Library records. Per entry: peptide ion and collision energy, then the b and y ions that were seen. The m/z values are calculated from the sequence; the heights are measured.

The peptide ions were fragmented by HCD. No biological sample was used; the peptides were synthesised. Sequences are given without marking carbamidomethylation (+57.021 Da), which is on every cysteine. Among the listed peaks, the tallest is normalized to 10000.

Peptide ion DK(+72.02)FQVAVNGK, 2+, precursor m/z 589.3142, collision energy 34
147.113,8979 (y1)|204.134,2893 (y2)|294.179,2227 (y6 2+)|316.150,9946 (b2)|318.177,6411 (y3)|358.208,2058 (y7 2+)|417.246,2800 (y4)|463.219,2698 (b3)|
488.283,7134 (y5)|516.261,10000 (b9 2+)|587.351,3833 (y6)|715.410,1547 (y7)|862.478,4741 (y8)

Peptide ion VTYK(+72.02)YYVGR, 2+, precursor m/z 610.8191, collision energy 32
175.119,1693 (y1)|201.123,2588 (b2)|232.140,2260 (y2)|331.209,1895 (y3)|364.187,2346 (b3)|429.229,746 (y6 2+)|494.272,3696 (y4)|510.761,1328 (y7 2+)|
561.285,760 (y8 2+)|564.303,380 (b4)|657.336,10000 (y5)|727.366,239 (b5)|857.452,5757 (y6)|890.429,47 (b6)|989.498,30 (b7)|1020.515,5884 (y7)|
1121.563,1636 (y8)

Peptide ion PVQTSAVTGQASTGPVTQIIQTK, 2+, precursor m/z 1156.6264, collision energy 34
147.113,1267 (y1)|197.128,2793 (b2)|248.160,1965 (y2)|325.187,10000 (b3)|376.219,1686 (y3)|426.235,5938 (b4)|489.303,2280 (y4)|513.267,1696 (b5)|
584.304,3936 (b6)|602.387,1271 (y5)|683.372,1599 (b7)|730.446,1823 (y6)|784.420,974 (b8)|831.493,3286 (y7)|1027.615,1848 (y9)|1084.636,3350 (y10)|
1185.684,1667 (y11)|1272.716,1512 (y12)|1343.753,2344 (y13)|1528.833,1646 (y15)|1629.881,3010 (y16)

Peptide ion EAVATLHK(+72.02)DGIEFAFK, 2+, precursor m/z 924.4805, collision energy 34
147.113,768 (y1)|294.181,1481 (y2)|300.155,245 (b3)|365.218,1641 (y3)|512.287,2142 (y4)|641.329,871 (y5)|811.435,1033 (y7)|851.428,277 (b15 2+)|
926.462,10000 (y8)

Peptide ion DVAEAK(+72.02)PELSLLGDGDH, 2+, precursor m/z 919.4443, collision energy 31
156.077,1201 (y1)|215.103,2852 (b2)|271.104,199 (y2)|286.140,2505 (b3)|328.125,901 (y3)|415.182,4282 (b4)|486.219,2563 (b5)|500.174,3193 (y5)|
513.261,26 (b9 2+)|528.254,191 (y10 2+)|576.780,271 (y11 2+)|613.258,2126 (y6)|676.838,552 (y12 2+)|686.336,1175 (b6)|698.372,16 (b13 2+)|712.357,205 (y13 2+)|
726.342,988 (y7)|813.374,1603 (y8)|926.458,1212 (y9)|1055.500,523 (y10)|1152.553,10000 (y11)|1225.631,11 (b11)|1352.669,973 (y12)|1423.706,472 (y13)|
1552.749,148 (y14)|1623.786,188 (y15)

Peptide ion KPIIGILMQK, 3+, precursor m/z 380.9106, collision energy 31
138.089,90 (y2 2+)|147.113,1760 (y1)|203.610,133 (y3 2+)|226.155,760 (b2)|260.152,1804 (y4 2+)|275.171,2223 (y2)|311.718,90 (b6 2+)|316.694,107 (y5 2+)|
339.239,3069 (b3)|368.260,101 (b7 2+)|406.212,6353 (y3)|452.323,1265 (b4)|509.345,10000 (b5)|519.296,7451 (y4)|622.429,6860 (b6)|632.380,290 (y5)|
689.401,1063 (y6)|735.513,545 (b7)|802.486,103 (y7)|866.553,174 (b8)

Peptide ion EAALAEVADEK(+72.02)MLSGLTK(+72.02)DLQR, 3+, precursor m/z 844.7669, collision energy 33
175.119,4048 (y1)|201.087,1927 (b2)|272.124,2612 (b3)|303.178,1669 (y2)|385.208,2086 (b4)|416.262,2330 (y3)|416.730,585 (y6 2+)|456.245,837 (b5)|
473.272,392 (y7 2+)|531.289,3027 (y4)|545.299,320 (y9 2+)|585.288,1443 (b6)|600.293,267 (b11 2+)|601.841,207 (y10 2+)|667.361,268 (y11 2+)|684.356,1350 (b7)|
731.405,3364 (y5)|755.393,810 (b8)|832.452,6704 (y6)|870.420,751 (b9)|945.536,1810 (y7)|999.463,1259 (b10)|1002.558,7349 (y8)|1089.590,10000 (y9)|
1199.579,1471 (b11)|1202.674,4290 (y10)|1330.620,336 (b12)|1333.714,2450 (y11)

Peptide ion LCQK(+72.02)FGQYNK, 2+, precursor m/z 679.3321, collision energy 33
147.113,3059 (y1)|261.156,3723 (y2)|424.219,4304 (y3)|609.299,8950 (y5)|622.790,931 (y9 2+)|756.367,10000 (y6)|956.484,7114 (y7)|1084.542,4092 (y8)

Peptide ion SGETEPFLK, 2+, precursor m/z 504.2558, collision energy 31
145.061,2032 (b2)|147.113,1384 (y1)|252.663,49 (y4 2+)|260.197,962 (y2)|274.103,780 (b3)|317.184,42 (y5 2+)|375.151,163 (b4)|407.265,268 (y3)|
504.318,10000 (y4)|633.361,565 (y5)|734.408,2271 (y6)|748.315,12 (b7)|861.399,7 (b8)|863.451,696 (y7)|920.472,700 (y8)

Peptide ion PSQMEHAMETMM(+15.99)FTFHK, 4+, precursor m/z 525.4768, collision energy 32
147.113,7866 (y1)|185.092,1455 (b2)|216.124,177 (y3 2+)|266.648,576 (y4 2+)|276.135,95 (y6 3+)|284.172,5303 (y2)|313.151,772 (b3)|340.182,1649 (y5 2+)|
355.650,4170 (b6 2+)|391.169,3369 (b7 2+)|413.699,2656 (y6 2+)|431.240,3601 (y3)|444.191,2250 (b4)|456.689,619 (b8 2+)|479.220,3757 (y7 2+)|521.210,5601 (b9 2+)|
529.744,1005 (y8 2+)|532.288,5640 (y4)|571.734,10000 (b10 2+)|573.234,742 (b5)|594.265,1110 (y9 2+)|637.254,1465 (b11 2+)|659.785,429 (y10 2+)|679.356,9229 (y5)|
710.293,448 (b6)|710.772,307 (b12 2+)|763.833,615 (y12 2+)|781.330,2268 (b7)|784.306,632 (b13 2+)|826.392,3345 (y6)|912.370,188 (b8)|1001.420,128 (y16 2+)|
1041.413,168 (b9)|1058.480,893 (y8)|1142.460,2496 (b10)

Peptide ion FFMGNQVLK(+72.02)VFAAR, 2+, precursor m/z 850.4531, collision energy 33
175.119,8857 (y1)|246.156,1581 (y2)|295.144,7026 (b2)|317.193,3113 (y3)|464.262,7246 (y4)|563.330,6030 (y5)|763.446,4590 (y6)|876.530,10000 (y7)|
975.599,6045 (y8)|1103.657,2727 (y9)|1274.722,5913 (y11)|1405.762,1533 (y12)